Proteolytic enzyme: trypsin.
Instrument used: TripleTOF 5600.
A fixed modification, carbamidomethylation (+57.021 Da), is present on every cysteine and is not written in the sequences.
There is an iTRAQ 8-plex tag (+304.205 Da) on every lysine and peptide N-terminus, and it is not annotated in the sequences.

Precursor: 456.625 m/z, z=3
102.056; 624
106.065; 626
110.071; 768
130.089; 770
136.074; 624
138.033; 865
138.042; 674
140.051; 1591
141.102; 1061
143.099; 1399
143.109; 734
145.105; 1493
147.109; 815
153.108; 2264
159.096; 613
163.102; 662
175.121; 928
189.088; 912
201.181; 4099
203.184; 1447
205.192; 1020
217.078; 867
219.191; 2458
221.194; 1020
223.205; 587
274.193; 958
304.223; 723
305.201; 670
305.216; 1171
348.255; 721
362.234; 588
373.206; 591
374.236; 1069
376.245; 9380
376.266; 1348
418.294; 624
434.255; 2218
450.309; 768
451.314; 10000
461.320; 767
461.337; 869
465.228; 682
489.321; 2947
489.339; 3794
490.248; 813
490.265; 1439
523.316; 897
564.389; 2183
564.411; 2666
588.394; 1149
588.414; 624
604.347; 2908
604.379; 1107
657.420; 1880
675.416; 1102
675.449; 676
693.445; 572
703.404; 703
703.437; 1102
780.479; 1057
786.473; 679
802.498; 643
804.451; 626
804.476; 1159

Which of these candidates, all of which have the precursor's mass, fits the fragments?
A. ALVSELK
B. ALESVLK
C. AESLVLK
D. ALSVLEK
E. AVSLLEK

It's A: ALVSELK.

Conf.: secure
Interpreted peaks: imm(E) = 102.056; y2-NH3^2 = 274.193; a1 = 348.255; b1 = 376.245; y1 = 451.314; a2 = 461.337; b2 = 489.339; y2 = 564.411; b3 = 588.394; b4-H2O = 657.420; y3 = 693.445; y4 = 780.479; b5-H2O = 786.473; b5 = 804.476